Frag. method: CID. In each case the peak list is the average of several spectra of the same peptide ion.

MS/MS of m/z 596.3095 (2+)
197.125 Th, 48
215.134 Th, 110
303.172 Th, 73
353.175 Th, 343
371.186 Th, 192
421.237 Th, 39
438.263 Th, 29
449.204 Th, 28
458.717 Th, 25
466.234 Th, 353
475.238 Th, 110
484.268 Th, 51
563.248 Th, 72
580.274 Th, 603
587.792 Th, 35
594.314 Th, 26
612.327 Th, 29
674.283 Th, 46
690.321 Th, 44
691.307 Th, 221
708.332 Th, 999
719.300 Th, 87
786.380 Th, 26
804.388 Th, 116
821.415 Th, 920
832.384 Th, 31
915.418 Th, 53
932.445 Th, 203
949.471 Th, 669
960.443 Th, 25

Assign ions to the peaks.
303.172	y(2)+
466.234	y(3)+
580.274	y(4)+
708.332	y(5)+
821.415	y(6)+
949.471	y(7)+
475.238	y(7)++
371.186	b(3)+
484.268	b(4)+
612.327	b(5)+
449.204	y(3)-NH3+
563.248	y(4)-NH3+
691.307	y(5)-NH3+
804.388	y(6)-NH3+
932.445	y(7)-NH3+
353.175	b(3)-H2O+
594.314	b(5)-H2O+
215.134	a(2)+
587.792	prec-NH3++

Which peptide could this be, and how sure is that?
EIQLQNYQR, almost certain

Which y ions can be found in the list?
y2, y3, y4, y5, y6 and y7.

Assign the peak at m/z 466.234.
m/z 466.234 corresponds to y(3)+, i.e. the last 3 residues (YQR), charge 1+.